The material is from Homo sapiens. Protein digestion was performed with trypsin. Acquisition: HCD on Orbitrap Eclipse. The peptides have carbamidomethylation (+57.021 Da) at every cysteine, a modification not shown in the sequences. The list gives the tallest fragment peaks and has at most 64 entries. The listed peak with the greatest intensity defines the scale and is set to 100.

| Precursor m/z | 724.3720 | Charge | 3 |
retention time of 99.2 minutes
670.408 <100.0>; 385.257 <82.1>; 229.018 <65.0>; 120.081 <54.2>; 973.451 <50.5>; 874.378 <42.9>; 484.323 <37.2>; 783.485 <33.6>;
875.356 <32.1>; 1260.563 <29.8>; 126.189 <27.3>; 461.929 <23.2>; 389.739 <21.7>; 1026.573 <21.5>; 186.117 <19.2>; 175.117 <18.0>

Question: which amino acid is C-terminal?
R, arginine.

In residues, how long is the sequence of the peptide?
It contains 17 residues.

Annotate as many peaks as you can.
- y1 +R, 175.117
- y3 +PL, 385.257
- y4 +V, 484.323
- y5 +W, 670.408
- y6 +L, 783.485
- y8 +DQ, 1026.573
- b6, 874.378
- b7 +V, 973.451
- b10 +TAD, 1260.563
- imm. F, 120.081

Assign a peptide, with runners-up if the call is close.
YREDYFVTADQLWVPLR
How sure: high
Close rivals: n/a